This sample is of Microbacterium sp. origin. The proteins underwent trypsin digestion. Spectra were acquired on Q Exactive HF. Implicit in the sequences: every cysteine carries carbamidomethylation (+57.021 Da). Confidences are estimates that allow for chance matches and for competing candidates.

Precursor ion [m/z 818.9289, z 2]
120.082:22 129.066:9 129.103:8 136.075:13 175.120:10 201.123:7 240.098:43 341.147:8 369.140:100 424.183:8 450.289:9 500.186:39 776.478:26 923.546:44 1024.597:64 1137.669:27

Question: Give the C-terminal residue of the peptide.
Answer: That is lysine (K).

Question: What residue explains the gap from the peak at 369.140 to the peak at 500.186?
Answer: The gap is 131.046, which matches methionine (M), residue mass 131.040.

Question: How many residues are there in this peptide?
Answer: 13 amino acid residues.

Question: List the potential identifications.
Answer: (pyro)-QQEMLTFLNVFRK (firm, 99%)

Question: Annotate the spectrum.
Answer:
120.082 → immonium F
129.103 → y1-H2O
240.098 → b2
341.147 → a3
369.140 → b3
450.289 → y3
500.186 → b4
776.478 → y6
923.546 → y7
1024.597 → y8
1137.669 → y9

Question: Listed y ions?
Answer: y3, y6, y7, y8 and y9.

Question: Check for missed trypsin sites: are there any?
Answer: 1 left uncut: after R12.

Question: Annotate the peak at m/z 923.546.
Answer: Peak at m/z 923.546, assigned y7: the last 7 residues (FLNVFRK), charge 1+.

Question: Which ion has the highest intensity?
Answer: m/z 369.140 is assigned as b3, that is, the first 3 residues (QQE), charge 1+.